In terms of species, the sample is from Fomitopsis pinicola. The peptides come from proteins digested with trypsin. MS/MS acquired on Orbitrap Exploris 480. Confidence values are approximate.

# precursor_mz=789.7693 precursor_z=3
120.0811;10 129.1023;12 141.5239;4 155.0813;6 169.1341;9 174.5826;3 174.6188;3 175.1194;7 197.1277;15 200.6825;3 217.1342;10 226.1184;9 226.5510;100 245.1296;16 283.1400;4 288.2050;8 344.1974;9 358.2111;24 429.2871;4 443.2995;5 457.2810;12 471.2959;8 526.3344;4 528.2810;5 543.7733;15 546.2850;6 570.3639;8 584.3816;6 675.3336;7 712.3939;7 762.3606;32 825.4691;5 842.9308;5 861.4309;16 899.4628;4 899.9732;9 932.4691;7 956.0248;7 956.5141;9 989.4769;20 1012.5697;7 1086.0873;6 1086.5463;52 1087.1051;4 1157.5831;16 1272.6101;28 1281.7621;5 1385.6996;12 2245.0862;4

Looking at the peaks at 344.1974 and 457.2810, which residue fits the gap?
Here the gap is 113.0836, a match for leucine or isoleucine (L/I) with its residue mass of 113.0841.

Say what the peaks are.
1086.5463,y10
762.3606,y6
1272.6101,y12
358.2111,int PFL
989.4769,y9
861.4309,y7
1157.5831,y11
245.1296,int PF
543.7733,y10^2
197.1277,b2
1385.6996,y13
457.2810,b4
120.0811,Imm-F
217.1342,int PF-CO
226.1184,int APG
344.1974,b3
169.1341,a2
471.2959,int PFLI
570.3639,b5
288.2050,y2
932.4691,y8
1012.5697,y19^2
956.0248,y18^2
175.1194,y1
675.3336,y5
546.2850,y4
584.3816,int PFLIL
1086.0873,y20^2
155.0813,int PG
1281.7621,b12
842.9308,y16^2
528.2810,y4-H2O
899.4628,y17^2
429.2871,a4

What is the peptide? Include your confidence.
VPFLILGNKIDAPGAVSEEELR, high, 99%